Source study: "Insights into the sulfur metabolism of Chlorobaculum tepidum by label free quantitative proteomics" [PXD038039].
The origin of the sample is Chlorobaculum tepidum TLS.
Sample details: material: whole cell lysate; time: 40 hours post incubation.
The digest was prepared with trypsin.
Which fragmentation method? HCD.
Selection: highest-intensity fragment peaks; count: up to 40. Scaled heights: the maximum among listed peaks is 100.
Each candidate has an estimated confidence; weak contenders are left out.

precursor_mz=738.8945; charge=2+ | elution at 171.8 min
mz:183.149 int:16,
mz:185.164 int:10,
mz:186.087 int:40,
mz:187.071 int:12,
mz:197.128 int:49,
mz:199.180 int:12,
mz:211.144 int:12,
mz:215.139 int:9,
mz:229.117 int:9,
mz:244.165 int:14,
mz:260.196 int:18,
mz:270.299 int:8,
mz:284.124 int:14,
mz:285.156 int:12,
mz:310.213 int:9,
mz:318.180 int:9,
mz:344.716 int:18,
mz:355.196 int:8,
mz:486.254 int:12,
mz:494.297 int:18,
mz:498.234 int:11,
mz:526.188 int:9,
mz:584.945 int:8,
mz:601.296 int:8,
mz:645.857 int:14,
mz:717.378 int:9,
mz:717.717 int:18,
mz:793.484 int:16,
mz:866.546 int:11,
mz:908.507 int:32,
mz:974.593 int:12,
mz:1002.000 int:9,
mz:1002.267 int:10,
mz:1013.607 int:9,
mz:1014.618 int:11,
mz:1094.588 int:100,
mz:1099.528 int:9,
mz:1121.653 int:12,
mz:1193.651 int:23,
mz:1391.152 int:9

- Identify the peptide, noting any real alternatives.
  GEPVWDTVVAYLK
Probability: 90%
Also possible: none in contention

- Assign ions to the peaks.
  {"y2": 260.20, "y4": 494.30, "y7": 793.48, "y8": 908.51, "y9": 1094.59, "y10": 1193.65, "y11^2": 645.86, "b2": 187.07, "b3": 284.12, "internal PVWD": 498.23}

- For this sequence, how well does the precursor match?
  The m/z calculates to 738.8903, so the error is +5.7 ppm.

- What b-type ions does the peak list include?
  b2 and b3.

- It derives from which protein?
  Sulfur oxidation protein SoxB (soxB, Q8KDM5), residues 577 to 589.

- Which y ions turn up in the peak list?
  y2, y4, y7, y8, y9, y10 and y11.